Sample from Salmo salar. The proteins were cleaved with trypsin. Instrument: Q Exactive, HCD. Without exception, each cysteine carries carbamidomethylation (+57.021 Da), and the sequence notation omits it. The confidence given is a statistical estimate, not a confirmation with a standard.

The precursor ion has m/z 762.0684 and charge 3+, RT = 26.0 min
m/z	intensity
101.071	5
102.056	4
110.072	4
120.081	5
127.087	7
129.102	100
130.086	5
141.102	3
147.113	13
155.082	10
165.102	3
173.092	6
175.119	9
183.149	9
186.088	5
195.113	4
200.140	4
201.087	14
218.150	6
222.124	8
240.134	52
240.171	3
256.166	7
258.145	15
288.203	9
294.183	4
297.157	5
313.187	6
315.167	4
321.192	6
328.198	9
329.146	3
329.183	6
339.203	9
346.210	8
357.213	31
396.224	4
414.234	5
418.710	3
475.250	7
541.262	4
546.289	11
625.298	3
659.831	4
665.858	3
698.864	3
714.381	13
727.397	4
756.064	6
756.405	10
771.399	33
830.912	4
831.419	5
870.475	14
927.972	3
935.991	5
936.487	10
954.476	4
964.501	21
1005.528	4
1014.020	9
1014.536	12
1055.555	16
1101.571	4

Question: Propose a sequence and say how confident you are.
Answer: EKVGPLTNDFKGQVGPAAEQAK
Chance of being right: 0.99
Not ruled out: n/a

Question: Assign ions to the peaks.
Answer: 101.071 is Imm-Q | 102.056 is a1 | 120.081 is Imm-F | 127.087 is int(GP-CO) | 129.102 is y1-H2O | 130.086 is y1-NH3 | 147.113 is y1 | 155.082 is int(GP) | 173.092 is int(AE-CO) | 186.088 is int(GQ) | 200.140 is y2-H2O | 201.087 is int(AE) | 218.150 is y2 | 240.134 is b2-H2O | 258.145 is b2 | 297.157 is int(GPAA) | 328.198 is y3-H2O | 329.146 is int(AEQ) | 329.183 is y3-NH3 | 339.203 is b3-H2O | 346.210 is y3 | 357.213 is b3 | 396.224 is b4-H2O | 414.234 is b4 | 475.250 is y4 | 541.262 is int(PLTND) | 546.289 is y5 | 665.858 is y13 2+ | 698.864 is b13-H2O 2+ | 714.381 is y7 | 756.064 is p-H2O 3+ | 756.405 is p-NH3 3+ | 771.399 is y8 | 830.912 is y16 2+ | 831.419 is y16 2+ M+1 | 870.475 is y9 | 935.991 is y18 2+ | 936.487 is b9-H2O | 954.476 is b9 | 964.501 is y19 2+ | 1005.528 is y20-NH3 2+ | 1014.020 is y20 2+ | 1055.555 is y11 | 1101.571 is b10